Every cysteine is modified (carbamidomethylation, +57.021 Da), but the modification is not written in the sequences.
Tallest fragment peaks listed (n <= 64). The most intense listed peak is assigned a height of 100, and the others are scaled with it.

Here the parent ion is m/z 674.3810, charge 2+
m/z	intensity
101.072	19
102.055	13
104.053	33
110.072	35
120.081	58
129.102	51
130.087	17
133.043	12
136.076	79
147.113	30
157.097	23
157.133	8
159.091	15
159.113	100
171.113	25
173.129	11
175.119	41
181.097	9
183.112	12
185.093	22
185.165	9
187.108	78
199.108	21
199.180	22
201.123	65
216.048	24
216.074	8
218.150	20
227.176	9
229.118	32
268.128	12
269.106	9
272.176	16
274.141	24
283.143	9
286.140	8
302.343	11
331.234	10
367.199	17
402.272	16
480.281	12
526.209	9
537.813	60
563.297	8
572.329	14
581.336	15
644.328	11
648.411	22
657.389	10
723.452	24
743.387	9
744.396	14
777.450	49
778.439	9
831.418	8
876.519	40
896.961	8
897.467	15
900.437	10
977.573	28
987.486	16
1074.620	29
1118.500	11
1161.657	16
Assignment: SVSPTVEFVALAK
Estimated confidence: secure, 99%
Other possibilities: nothing close
Modifications: none
Formula: C62H102N14O19
Theoretical neutral mass: 1346.7446 Da
Explained intensity: 62%
Backbone bonds with an ion: 10 of 12
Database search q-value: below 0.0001
Peaks accounted for: imm(E) at 102.055 | imm(F) at 120.081 | y1-H2O at 129.102 | y1-NH3 at 130.087 | y1 at 147.113 | int(SP-CO) at 157.097 | a2 at 159.113 | int(VA) at 171.113 | int(PT-H2O) at 181.097 | int(SP) at 185.093 | b2 at 187.108 | int(PT) at 199.108 | y2-NH3 at 201.123 | y2 at 218.150 | int(VE) at 229.118 | int(SPT-H2O) at 268.128 | b3 at 274.141 | int(SPT) at 286.140 | y3 at 331.234 | y4 at 402.272 | y9-H2O++ at 480.281 | y10++ at 537.813 | y11-H2O++ at 572.329 | y11++ at 581.336 | y6 at 648.411 | y7 at 777.450 | y8 at 876.519 | y9 at 977.573 | y10 at 1074.620 | y11 at 1161.657

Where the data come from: The material is from Giardia duodenalis assemblage B. Experimental condition: strain: WBC6; material: trophozoites; genotype: wild type (untransfected); medium: modified TYI-S-33. Proteins were subjected to digestion with trypsin. For these measurements the instrument was Q Exactive HF and fragmentation was done by HCD.